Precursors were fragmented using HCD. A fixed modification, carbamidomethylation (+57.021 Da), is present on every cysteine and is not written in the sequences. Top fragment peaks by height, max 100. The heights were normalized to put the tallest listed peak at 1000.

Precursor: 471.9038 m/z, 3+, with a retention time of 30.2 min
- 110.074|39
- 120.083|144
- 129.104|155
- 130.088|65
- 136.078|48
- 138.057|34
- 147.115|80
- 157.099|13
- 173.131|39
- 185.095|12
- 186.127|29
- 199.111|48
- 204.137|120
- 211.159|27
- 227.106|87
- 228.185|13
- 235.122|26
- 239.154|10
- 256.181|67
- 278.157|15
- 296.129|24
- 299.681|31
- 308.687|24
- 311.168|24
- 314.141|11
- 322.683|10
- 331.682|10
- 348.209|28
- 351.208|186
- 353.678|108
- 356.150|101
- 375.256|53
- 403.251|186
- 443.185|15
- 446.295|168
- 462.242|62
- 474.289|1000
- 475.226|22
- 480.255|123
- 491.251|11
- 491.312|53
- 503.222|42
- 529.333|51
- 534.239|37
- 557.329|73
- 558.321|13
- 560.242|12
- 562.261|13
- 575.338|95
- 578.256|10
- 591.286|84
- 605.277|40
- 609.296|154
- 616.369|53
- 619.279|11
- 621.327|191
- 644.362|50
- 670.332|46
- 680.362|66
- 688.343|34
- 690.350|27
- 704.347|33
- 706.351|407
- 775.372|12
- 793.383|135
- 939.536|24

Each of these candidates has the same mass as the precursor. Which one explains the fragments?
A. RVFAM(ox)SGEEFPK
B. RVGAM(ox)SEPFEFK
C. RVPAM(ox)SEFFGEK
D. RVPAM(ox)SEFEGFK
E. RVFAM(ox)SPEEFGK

The answer is E. How many b and y ions match? 9 for A, 2 for B, 2 for C, 3 for D and 12 for E.

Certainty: near certain, 99%
Fragment ions: immonium F = 120.08; y1-H2O = 129.10; y1-NH3 = 130.09; y1 = 147.12; internal-SP-CO = 157.10; internal-SP = 185.10; y2-H2O = 186.13; internal-PE-CO = 199.11; y2 = 204.14; internal-PE = 227.11; a2 = 228.19; b2-NH3 = 239.15; b2 = 256.18; internal-SPE-H2O = 296.13; b5++ = 311.17; internal-SPE = 314.14; y3 = 351.21; y6++ = 353.68; internal-PEE = 356.15; a3 = 375.26; b3 = 403.25; internal-SPEE = 443.19; a4 = 446.30; y4-H2O = 462.24; b4 = 474.29; y4 = 480.26; internal-PEEF = 503.22; b5-CH4SO = 557.33; internal-PEEFG = 560.24; y5-H2O = 591.29; y5 = 609.30; b5 = 621.33; b6-CH4SO = 644.36; y6-H2O = 688.34; b6-H2O = 690.35; y6 = 706.35; y7-H2O = 775.37; y7 = 793.38